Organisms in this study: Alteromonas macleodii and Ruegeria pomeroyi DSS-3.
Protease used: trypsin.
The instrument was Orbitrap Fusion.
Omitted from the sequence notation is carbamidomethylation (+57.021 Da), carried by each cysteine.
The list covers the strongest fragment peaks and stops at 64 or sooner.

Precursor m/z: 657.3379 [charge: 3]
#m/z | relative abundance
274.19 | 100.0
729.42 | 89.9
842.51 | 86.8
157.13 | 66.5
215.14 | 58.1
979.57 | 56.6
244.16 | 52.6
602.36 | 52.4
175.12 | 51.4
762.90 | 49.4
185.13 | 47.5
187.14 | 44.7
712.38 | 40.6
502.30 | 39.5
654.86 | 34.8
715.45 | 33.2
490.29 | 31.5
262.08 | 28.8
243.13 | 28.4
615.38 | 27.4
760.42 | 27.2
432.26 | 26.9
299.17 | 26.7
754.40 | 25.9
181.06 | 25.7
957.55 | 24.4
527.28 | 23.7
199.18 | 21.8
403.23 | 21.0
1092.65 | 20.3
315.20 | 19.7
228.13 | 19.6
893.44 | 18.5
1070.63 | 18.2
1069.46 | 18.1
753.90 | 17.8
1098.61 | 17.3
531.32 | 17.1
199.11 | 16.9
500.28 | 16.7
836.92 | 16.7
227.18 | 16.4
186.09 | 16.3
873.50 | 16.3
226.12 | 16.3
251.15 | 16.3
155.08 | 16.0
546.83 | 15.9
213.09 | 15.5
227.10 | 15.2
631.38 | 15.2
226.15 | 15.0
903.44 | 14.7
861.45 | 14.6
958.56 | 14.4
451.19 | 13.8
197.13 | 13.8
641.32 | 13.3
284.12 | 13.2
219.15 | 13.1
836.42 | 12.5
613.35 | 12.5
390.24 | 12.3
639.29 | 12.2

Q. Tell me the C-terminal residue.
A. Arginine (R).

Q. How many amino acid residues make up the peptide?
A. The peptide has 17 residues.

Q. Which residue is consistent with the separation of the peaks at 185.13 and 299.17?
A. Observed difference: 114.04. Matching residue: asparagine (N). Residue mass: 114.04.

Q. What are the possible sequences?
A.
1. LANM[Oxidation]TDSELHLNIVEVR, very high, 99%

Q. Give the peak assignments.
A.
157.13  a2+
175.12  y1+
185.13  b2+
186.09  AN internal
228.13  LN internal
243.13  EL internal
251.15  LH internal
262.08  NM[Oxidation] internal
274.19  y2+
299.17  b3+
403.23  y3+
490.29  y8++
502.30  y4+
546.83  y9++
615.38  y5+
654.86  y11++
712.38  y12++
729.42  y6+
753.90  y13-H2O++
754.40  y13-H2O++ 13C
762.90  y13++
836.42  y14++
836.92  y14++ 13C
842.51  y7+
861.45  y15-CH4SO++
893.44  y15++
979.57  y8+
1092.65  y9+
Another precursor seems to contribute: TLGPALEAAVTAAK/2 at m/z 656.88, with b2+ 215.14, y7+ 631.38, y8+ 760.42, y9+ 873.50, y12+ 1098.61